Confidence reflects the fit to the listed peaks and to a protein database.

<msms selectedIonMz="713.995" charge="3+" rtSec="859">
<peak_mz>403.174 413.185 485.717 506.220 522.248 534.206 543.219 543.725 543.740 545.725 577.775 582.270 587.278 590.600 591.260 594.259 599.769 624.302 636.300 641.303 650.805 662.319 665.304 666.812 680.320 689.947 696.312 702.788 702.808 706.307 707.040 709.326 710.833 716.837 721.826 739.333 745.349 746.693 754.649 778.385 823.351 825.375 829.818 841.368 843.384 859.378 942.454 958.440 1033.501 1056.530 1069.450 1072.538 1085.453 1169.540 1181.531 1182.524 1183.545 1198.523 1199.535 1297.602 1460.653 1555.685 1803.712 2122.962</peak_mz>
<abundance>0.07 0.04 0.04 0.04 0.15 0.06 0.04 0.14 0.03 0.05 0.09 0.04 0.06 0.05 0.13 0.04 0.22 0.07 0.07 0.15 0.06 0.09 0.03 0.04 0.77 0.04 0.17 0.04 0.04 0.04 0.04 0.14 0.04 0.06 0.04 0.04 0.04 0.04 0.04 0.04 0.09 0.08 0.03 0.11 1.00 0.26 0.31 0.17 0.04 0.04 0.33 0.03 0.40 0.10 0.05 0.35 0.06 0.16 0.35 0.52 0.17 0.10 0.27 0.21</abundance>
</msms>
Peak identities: nothing assigned
Candidates, best first: no confident match
Neutral mass: 2138.963 Da

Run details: Protease for the digest: trypsin. The spectra come from timsTOF Pro, and fragmentation was by CID.